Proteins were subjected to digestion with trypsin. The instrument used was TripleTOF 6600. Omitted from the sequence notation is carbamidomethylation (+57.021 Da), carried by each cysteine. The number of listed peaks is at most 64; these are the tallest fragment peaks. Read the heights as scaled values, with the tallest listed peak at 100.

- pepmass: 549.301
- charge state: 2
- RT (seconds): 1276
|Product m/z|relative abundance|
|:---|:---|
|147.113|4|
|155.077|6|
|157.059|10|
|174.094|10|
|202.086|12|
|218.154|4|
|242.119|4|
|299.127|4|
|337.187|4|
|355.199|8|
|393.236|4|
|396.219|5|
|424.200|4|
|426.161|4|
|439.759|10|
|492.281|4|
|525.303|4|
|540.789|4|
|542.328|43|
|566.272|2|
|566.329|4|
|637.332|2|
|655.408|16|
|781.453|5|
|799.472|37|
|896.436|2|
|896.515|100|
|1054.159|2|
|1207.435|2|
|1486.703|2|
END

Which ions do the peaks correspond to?
y1 = 147.113, y2 = 218.154, y5 = 542.328, y6 = 655.408, y8 = 799.472, y9 = 896.515, y10++ = 492.281, b2 = 202.086, y5-NH3 = 525.303, y8-H2O = 781.453, y9-H2O++ = 439.759, b5-NH3 = 426.161, p-NH3++ = 540.789, internal-PGSL = 355.199

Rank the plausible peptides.
NSPGSLPLNAK (confidence 0.99)